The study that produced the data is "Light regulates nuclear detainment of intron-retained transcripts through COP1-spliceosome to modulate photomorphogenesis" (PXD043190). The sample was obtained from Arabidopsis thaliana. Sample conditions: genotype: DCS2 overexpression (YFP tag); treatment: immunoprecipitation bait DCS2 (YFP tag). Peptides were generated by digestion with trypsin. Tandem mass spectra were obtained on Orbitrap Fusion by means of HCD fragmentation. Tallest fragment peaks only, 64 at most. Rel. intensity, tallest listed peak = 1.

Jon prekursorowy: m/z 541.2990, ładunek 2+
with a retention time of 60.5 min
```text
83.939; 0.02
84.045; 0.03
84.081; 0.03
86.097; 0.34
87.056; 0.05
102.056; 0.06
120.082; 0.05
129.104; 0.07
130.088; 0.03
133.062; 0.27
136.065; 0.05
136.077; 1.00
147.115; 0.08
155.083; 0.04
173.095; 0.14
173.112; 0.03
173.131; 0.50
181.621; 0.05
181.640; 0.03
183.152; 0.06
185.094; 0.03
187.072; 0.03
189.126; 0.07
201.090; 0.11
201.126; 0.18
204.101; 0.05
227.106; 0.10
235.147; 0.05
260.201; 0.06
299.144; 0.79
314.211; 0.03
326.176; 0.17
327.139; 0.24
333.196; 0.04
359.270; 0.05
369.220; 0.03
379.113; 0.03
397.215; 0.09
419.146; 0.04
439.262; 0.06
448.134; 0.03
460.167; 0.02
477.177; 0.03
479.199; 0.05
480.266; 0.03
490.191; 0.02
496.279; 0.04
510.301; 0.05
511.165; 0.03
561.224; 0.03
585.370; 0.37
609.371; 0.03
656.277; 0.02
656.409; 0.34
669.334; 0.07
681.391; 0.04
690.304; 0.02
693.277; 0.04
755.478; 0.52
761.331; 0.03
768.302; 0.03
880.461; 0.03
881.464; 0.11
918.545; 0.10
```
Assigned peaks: y(1) at 147.115; y(2) at 260.201; y(3) at 359.270; y(5) at 585.370; y(6) at 656.409; y(7) at 755.478; y(8) at 918.545; b(2) at 327.139; y(1)-H2O at 129.104; y(1)-NH3 at 130.088; a(2) at 299.144; internal PE at 227.106; internal PEV at 326.176; internal VAPE at 397.215; internal PEVL at 439.262; immonium E-H2O at 84.045; immonium K-NH3 at 84.081; immonium L/I at 86.097; immonium E at 102.056; immonium Y at 136.077
Candidate peptides: {"YYVAPEVLK": "secure, 99%"}
Modifications: none; Calculated monoisotopic mass: 1080.5855 Da; Intensity explained: 62%; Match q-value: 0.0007; Specificity: one end was not made by the enzyme; Residues the ladder does not order: P5-E6